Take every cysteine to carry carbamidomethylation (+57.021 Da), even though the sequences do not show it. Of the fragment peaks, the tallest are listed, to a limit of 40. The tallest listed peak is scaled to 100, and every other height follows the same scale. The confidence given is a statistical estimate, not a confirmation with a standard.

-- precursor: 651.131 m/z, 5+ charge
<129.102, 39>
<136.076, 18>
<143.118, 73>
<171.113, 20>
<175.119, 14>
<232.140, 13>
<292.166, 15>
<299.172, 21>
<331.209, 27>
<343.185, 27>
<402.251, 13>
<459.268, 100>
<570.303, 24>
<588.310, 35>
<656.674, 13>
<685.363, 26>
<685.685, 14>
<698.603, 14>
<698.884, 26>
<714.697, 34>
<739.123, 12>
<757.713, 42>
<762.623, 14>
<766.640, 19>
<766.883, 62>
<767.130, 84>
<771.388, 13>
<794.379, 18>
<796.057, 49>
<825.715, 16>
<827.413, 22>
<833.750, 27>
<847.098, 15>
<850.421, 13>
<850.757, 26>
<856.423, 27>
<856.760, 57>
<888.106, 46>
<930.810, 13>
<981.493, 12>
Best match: GLQYKYLDESSGGWRDGRALINSPEGAVGR - very high
Modifications: none
Calculated mass: 3250.6119 Da
Matched intensity: 70%
Cleavages seen: 19 of 29
Source protein: Deoxyribonuclease-2-alpha (DNASE2, O00115)
Organism: Homo sapiens
Neutral mass: 3250.619 Da
Ion assignments:
ion	m/z
y5	459.268
a2	143.118
b23+++ 13C	856.760
y23+++	796.057
y25+++	888.106
y22+++	757.713
y6	588.310
y21+++	714.697
y7++	343.185
y24+++	833.750
b23+++	856.423
y3	331.209
y7	685.363
y14++	698.884
y6-H2O	570.303
b22+++	827.413
b3	299.172
b2	171.113
imm. Y	136.076
int. YK	292.166
y20+++	685.685
y1	175.119
y26+++	930.810
y2	232.140
y19+++	656.674
y4	402.251
b8	981.493

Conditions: Sample origin: Homo sapiens. Proteolysis was carried out with trypsin. Note that fragmentation was by HCD.